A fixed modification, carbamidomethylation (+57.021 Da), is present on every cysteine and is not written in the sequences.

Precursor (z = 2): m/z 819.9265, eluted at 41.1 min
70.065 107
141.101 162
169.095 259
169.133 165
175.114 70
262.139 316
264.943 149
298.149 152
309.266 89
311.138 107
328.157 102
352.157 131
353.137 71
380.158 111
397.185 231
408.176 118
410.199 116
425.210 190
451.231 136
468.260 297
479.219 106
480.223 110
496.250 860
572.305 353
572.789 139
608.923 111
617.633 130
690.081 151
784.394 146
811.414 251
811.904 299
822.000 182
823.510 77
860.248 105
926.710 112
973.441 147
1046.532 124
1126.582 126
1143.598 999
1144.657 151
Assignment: APNNVPVEESQSVIR - 90%
Molecular formula: C69H115N21O25 | Calculated mass: 1637.8373 Da | Precursor error: +0.7 ppm | Cleavages seen: 5 of 14 | Protein: Stilbene synthase 1 (STS1, A0A1B2LQS7) | Observed mass: 1637.838 Da
Peak assignments:
- y10, 1143.598
- b5, 496.250
- y10++, 572.305
- b2, 169.095
- p-NH3++, 811.414
- b4, 397.185
- a2, 141.101
- y14++, 784.394
- y10-NH3, 1126.582
- y9, 1046.532
- b4-NH3, 380.158
- immonium P, 70.065
- b5-NH3, 479.219

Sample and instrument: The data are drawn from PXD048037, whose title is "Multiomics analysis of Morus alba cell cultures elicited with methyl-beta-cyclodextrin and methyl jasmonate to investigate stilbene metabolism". The sample was obtained from Morus alba. Sample conditions: material: suspension culture cells; extract: total protein, phenol extraction, tryptic digest; time: 72 h. Peptides were generated by digestion with trypsin. MS/MS on 6550 iFunnel Q-TOF LC/MS, fragmentation by CID.